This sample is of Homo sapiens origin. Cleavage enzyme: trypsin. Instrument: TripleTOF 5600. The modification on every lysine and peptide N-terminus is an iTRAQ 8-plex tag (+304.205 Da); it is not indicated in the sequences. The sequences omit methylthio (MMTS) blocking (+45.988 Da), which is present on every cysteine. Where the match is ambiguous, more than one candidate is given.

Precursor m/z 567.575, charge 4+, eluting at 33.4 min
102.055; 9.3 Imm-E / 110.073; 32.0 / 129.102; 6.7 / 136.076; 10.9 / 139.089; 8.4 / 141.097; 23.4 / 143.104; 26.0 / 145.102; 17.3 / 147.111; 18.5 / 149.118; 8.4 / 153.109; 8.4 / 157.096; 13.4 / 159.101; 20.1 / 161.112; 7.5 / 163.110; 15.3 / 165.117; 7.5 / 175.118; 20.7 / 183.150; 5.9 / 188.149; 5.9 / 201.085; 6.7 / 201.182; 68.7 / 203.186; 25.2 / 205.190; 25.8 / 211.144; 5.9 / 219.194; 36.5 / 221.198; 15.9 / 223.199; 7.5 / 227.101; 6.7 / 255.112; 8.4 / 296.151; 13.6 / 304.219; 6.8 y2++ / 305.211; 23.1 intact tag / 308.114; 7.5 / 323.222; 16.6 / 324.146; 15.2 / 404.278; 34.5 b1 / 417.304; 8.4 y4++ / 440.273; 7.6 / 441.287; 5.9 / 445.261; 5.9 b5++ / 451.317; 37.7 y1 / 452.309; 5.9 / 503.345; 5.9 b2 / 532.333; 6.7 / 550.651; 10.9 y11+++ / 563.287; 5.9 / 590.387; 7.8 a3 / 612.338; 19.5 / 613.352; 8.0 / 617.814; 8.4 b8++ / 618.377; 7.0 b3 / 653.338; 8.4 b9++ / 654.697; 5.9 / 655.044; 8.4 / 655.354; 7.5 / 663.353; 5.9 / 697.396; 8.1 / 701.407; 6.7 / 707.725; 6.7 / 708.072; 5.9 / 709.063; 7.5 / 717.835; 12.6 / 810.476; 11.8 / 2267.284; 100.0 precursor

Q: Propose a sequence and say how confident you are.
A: {"VVDRDSEEAEIIRK": 0.99}

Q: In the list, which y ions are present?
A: y1, y2, y4 and y11.

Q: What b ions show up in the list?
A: b1, b2, b3, b5, b8 and b9.